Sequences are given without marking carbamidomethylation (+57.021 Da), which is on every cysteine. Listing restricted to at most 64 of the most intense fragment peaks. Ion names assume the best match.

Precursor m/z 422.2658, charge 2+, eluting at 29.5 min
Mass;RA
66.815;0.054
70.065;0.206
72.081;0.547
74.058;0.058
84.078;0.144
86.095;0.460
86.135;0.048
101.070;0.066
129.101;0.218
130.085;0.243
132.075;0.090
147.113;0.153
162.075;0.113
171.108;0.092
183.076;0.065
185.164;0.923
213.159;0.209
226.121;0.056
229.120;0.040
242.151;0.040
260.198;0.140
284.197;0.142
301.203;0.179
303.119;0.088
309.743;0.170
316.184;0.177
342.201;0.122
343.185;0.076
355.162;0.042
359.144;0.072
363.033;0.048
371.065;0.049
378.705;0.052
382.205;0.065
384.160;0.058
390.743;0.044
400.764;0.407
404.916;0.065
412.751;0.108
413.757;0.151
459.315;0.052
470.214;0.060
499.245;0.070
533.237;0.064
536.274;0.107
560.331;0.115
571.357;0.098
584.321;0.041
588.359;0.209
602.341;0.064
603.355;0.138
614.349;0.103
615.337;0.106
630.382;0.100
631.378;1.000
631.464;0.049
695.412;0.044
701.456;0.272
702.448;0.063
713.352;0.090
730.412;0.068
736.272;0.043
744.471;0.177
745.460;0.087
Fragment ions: 147.113 = y1 | 260.198 = y2 | 631.378 = y5 | 744.471 = y6 | 213.159 = b2 | 284.197 = b3 | 129.101 = y1-H2O | 130.085 = y1-NH3 | 614.349 = y5-NH3 | 185.164 = a2 | 413.757 = prec-NH3²⁺ | 72.081 = imm V | 86.095 = imm L/I
Assignment: VLAK[+43.0058]ELK - probable
Mods: carbamylation on K4
Calculated mass: 842.5226 Da
Precursor mass error: -6.5 ppm
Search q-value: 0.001

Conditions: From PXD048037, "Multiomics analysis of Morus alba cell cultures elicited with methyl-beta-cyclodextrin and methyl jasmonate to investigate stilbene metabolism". The sample derives from Morus alba. Sample details: material: suspension culture cells; extract: total protein, phenol extraction, tryptic digest. The protease used was trypsin. Instrument = 6550 iFunnel Q-TOF LC/MS; fragmentation = CID.